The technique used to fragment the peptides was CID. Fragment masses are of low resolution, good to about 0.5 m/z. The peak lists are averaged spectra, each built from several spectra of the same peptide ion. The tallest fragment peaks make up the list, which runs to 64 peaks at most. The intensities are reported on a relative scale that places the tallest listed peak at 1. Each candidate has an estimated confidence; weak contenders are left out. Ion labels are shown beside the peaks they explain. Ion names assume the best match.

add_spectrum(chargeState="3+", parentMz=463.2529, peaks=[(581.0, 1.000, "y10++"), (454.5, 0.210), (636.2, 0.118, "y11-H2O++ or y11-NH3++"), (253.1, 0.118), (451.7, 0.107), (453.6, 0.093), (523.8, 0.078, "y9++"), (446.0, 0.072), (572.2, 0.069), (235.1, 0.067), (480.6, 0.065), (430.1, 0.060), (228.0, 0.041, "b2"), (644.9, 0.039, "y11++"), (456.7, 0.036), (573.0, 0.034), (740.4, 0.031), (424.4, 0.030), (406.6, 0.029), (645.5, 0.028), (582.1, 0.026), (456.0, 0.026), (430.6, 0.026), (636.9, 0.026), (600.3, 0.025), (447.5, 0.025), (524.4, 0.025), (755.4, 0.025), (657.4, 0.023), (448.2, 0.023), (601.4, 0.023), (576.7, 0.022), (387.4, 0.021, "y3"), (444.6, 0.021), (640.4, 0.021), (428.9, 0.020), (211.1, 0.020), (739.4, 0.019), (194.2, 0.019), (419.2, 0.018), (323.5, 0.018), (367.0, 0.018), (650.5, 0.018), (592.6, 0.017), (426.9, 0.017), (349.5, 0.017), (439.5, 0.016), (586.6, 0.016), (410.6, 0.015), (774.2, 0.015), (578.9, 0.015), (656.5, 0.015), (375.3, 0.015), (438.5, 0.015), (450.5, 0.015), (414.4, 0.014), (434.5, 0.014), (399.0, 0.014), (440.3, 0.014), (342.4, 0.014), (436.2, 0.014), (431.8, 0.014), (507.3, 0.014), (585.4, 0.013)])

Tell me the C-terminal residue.
Residue: arginine (R).

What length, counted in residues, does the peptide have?
Residues: 12.

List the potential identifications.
{"VQNSFRPGDIVR": "very strong"}

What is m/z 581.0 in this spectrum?
Identity of m/z 581.0: y10++ - the last 10 residues (NSFRPGDIVR), charge 2+.

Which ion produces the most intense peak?
Ion y10++ is the peak at m/z 581.0: the last 10 residues (NSFRPGDIVR), charge 2+.